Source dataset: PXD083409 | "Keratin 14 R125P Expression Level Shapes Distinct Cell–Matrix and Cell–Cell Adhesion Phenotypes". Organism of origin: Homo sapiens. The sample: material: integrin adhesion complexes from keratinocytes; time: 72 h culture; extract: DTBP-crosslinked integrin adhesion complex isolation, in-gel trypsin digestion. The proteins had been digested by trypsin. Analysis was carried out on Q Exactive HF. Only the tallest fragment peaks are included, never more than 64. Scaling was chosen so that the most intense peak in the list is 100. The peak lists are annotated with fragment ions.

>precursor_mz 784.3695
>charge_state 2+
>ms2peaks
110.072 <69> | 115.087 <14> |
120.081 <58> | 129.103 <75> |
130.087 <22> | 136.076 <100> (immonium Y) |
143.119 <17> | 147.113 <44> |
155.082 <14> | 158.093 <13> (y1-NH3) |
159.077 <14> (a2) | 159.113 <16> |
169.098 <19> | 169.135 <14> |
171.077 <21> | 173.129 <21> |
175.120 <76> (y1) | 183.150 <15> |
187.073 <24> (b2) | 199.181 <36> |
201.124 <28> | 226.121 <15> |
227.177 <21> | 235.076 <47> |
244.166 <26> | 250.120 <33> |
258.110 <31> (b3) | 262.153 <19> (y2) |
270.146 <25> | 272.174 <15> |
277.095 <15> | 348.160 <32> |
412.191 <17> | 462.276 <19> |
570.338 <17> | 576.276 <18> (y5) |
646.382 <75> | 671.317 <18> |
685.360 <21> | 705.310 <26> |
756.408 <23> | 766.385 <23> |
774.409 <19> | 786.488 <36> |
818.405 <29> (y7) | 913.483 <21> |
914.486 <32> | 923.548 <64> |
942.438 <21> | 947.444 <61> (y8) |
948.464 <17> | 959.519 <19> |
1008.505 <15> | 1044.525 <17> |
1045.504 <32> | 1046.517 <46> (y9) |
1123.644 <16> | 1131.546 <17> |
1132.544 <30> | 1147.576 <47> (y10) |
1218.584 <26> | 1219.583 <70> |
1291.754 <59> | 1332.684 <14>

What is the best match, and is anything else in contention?
1) ADAYTVELENAESR - 99%

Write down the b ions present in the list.
b2 and b3.